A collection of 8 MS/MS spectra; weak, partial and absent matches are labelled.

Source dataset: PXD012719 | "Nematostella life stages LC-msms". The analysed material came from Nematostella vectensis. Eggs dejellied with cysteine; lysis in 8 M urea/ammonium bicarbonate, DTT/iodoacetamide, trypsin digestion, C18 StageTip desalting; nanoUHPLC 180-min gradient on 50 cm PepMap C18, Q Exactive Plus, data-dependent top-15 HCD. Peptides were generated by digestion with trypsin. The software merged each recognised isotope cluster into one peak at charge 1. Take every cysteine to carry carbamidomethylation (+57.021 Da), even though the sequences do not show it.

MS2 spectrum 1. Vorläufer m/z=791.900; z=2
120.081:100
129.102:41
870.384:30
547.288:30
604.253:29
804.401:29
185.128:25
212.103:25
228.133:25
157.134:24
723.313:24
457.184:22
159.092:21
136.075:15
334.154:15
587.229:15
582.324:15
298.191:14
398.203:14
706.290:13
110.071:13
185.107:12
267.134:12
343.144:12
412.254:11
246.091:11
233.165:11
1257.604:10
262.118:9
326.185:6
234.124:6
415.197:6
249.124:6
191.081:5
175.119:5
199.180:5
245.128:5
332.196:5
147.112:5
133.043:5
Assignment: unknown

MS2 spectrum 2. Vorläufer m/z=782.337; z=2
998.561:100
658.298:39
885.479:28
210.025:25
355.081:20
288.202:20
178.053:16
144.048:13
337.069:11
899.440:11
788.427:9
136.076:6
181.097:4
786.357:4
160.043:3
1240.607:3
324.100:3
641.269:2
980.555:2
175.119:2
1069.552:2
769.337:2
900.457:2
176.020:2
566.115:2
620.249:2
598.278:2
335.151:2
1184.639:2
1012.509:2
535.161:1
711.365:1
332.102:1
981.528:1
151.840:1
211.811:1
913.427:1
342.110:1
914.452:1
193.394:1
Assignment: unidentified

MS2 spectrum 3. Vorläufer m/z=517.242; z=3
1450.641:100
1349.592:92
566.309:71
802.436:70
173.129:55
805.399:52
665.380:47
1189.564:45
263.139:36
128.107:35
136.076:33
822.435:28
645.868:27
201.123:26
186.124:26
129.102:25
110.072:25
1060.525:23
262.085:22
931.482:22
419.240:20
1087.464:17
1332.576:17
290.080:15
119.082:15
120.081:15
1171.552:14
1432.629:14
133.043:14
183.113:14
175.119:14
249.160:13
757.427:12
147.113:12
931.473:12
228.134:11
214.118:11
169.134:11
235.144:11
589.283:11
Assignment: unknown

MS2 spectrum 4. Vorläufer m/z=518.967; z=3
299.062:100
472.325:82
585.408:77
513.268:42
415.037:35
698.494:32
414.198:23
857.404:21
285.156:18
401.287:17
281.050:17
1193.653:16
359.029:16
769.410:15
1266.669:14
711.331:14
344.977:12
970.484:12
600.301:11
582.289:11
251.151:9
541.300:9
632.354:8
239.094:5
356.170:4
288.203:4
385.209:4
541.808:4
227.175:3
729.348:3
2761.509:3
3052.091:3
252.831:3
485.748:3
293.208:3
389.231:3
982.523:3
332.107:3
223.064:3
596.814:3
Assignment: unassigned

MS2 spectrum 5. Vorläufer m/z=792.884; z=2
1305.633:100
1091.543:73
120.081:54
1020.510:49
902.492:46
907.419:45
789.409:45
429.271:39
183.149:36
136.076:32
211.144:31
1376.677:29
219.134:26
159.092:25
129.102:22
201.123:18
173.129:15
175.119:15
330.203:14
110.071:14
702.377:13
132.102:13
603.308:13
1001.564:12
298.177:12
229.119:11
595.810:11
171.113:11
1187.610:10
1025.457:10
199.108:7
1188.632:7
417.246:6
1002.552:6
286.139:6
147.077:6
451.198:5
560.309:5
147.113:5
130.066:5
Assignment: no confident match

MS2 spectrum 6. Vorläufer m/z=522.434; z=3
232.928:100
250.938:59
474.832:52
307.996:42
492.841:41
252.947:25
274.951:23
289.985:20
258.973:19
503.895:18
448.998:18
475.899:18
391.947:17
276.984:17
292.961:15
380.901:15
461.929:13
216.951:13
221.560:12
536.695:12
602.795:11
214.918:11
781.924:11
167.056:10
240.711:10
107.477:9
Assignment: unidentified

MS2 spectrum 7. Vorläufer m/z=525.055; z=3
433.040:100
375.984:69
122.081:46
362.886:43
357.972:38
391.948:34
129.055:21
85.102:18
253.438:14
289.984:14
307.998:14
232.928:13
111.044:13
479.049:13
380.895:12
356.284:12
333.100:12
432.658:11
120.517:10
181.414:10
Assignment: no confident match

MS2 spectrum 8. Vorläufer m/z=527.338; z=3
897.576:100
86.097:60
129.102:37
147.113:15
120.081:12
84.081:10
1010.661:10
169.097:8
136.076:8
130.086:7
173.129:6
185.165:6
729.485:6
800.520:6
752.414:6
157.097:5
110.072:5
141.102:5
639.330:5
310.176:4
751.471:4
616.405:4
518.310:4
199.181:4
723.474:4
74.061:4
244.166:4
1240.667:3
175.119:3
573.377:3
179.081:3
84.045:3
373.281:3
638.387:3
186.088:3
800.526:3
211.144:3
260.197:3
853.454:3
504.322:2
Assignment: no reliable match